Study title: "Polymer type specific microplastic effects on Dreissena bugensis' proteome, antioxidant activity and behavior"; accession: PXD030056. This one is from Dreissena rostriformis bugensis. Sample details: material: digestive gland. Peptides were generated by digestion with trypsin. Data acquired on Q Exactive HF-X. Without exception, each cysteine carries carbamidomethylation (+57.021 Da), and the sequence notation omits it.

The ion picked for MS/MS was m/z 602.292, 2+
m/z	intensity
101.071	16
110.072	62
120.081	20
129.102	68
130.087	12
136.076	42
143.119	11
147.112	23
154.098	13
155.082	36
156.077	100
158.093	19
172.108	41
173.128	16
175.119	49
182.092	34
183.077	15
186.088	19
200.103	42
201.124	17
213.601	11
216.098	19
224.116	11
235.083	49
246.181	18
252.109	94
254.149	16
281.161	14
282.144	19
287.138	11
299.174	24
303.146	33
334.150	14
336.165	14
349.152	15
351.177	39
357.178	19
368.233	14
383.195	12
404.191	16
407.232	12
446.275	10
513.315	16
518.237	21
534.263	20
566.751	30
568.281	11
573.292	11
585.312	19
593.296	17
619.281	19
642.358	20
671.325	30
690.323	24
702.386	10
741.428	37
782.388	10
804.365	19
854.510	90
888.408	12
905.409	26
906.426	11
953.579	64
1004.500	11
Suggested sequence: QAVTNATNTFH - 0.99
PTMs: none; Formula: C51H78N16O18; Protein match: Uncharacterized protein (DPMN_167084, A0A9D4EY43); Neutral mass: 1202.569 Da; Specificity: one end was not made by the enzyme; Order not shown by the fragments: Q1-A2
Interpreted peaks: 156.077 [y1], 303.146 [y2], 404.191 [y3], 518.237 [y4], 619.281 [y5], 690.323 [y6], 804.365 [y7], 905.409 [y8], 200.103 [b2], 299.174 [b3], 182.092 [b2-H2O], 183.077 [b2-NH3], 281.161 [b3-H2O], 282.144 [b3-NH3], 383.195 [b4-NH3], 568.281 [b6-NH3], 782.388 [b8-H2O], 101.071 [a1], 172.108 [a2], 593.296 [precursor-H2O^2], 110.072 [imm(H)], 120.081 [imm(F)]